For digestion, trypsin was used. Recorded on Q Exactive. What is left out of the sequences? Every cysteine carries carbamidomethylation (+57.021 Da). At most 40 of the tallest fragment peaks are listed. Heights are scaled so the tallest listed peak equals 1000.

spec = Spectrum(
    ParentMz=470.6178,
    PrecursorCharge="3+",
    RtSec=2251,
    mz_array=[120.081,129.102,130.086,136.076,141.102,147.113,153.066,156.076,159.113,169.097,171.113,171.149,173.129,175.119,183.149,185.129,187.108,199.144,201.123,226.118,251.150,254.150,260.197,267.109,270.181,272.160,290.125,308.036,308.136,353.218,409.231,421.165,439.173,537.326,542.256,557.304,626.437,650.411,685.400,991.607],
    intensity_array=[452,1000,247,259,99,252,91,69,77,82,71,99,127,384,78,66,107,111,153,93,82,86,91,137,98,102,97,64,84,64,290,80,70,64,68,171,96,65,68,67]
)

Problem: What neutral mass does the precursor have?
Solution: In daltons, 1408.832, from (m/z − 1.00728) × 3.

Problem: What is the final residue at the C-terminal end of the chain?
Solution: Arginine (R)

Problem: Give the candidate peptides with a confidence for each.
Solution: {"APLHEVLLKPHR": "confident"}

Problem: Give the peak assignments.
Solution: a2 (141.10); b2 (169.10); y1 (175.12); y3 (409.23); y4 (537.33); y5 (650.41); y8 (991.61)

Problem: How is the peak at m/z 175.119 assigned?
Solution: m/z 175.119 is assigned as y1, that is, the last residue (R), charge 1+.